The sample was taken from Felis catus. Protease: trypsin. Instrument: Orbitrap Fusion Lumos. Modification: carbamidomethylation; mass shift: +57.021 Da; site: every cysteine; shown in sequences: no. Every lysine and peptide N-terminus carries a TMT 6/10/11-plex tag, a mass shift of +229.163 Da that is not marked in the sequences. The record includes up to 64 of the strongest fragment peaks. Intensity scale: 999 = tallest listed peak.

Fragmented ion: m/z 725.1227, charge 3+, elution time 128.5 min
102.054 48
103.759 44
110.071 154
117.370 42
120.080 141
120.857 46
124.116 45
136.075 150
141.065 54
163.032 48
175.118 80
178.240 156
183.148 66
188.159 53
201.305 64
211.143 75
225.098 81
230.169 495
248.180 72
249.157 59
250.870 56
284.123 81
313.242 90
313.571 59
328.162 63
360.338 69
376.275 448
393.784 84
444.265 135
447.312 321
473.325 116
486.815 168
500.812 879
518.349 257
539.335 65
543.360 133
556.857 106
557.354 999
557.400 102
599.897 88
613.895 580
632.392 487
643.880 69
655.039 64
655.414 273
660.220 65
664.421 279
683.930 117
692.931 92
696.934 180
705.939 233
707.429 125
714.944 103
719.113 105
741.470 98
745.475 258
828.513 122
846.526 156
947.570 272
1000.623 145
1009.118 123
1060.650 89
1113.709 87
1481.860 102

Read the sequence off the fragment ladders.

The precursor has m/z 725.1227 and charge 3+, which gives a neutral mass of 2172.346 Da.

We read the y series from the C-terminus, starting from water plus a proton (19.018):
y1 376.275: +357.257 = K(+229.16)
y2 447.312: +71.037 = A
y3 518.349: +71.037 = A
y4 632.392: +114.043 = N
y5 745.475: +113.083 = L/I
y6 846.526: +101.051 = T
y7 947.570: +101.044 = T
y8 1060.650: +113.080 = L/I
MH+ minus the last y ion: 1112.70 = an open gap

b ladder, read from the N-terminal end, beginning with a proton (1.007):
b? 1000.623: +999.616 = an open gap
b? 1113.709: +113.086 = L/I

Together the steps give [999.616]LLTTLNAAK, with each open stretch written as its mass. Each L may be isoleucine.

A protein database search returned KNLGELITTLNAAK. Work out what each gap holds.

999.616 Da is (tmt)-K(tmt)NLGE, whose residues add up to 999.612.
The whole peptide comes to 2172.345 Da, against 2172.346 measured.

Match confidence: 99%
Fragment annotation: 102.054 -> imm. E | 230.169 -> whole tag | 376.275 -> y1 | 447.312 -> y2 | 500.812 -> b5(2+) | 518.349 -> y3 | 557.354 -> b6(2+) | 613.895 -> b7(2+) | 632.392 -> y4 | 655.414 -> b8-H2O(2+) | 664.421 -> b8(2+) | 705.939 -> b9-H2O(2+) | 714.944 -> b9(2+) | 719.113 -> p-H2O(3+) | 745.475 -> y5 | 828.513 -> b11(2+) | 846.526 -> y6 | 947.570 -> y7 | 1000.623 -> b5 | 1060.650 -> y8 | 1113.709 -> b6